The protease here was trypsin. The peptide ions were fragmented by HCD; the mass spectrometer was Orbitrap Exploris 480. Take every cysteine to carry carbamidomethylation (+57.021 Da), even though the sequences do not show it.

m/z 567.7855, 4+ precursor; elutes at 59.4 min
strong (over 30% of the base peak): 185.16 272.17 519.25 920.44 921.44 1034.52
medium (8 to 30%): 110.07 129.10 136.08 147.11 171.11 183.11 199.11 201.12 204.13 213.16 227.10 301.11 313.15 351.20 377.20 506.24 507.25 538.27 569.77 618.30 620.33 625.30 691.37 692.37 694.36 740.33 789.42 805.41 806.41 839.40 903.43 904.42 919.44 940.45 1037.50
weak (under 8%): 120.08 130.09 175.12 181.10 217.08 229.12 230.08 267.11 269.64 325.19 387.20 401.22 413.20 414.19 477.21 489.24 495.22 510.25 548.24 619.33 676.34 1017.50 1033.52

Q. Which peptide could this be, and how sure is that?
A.
#1 EVEHAKIPEPTPTVDSHEPR, high, 99%

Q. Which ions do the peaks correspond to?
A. 110.07: Imm-H; 175.12: y_1; 201.12: a_2; 229.12: b_2; 269.64: y_4^2; 272.17: y_2; 313.15: y_5^2; 401.22: y_3; 413.20: int PTVD; 477.21: b_4-H2O; 495.22: b_4; 510.25: y_9-H2O^2; 519.25: y_9^2; 538.27: y_4; 548.24: b_5-H2O; 569.77: y_10^2; 618.30: y_11^2; 625.30: y_5; 676.34: b_6-H2O; 694.36: b_6; 740.33: y_6; 789.42: b_7-H2O; 839.40: y_7; 940.45: y_8; 1033.52: b_9; 1037.50: y_9

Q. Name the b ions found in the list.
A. b2, b4, b6 and b9.

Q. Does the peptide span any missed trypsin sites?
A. Missed cleavages: 1; C-terminal to K6.

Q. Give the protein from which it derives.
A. Jupiter microtubule associated homolog 2 (Jpt2, Q6PGH2), residues 147 to 166.

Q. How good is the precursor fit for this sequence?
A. The deviation from the calculated m/z of 567.7868 is -2.3 ppm.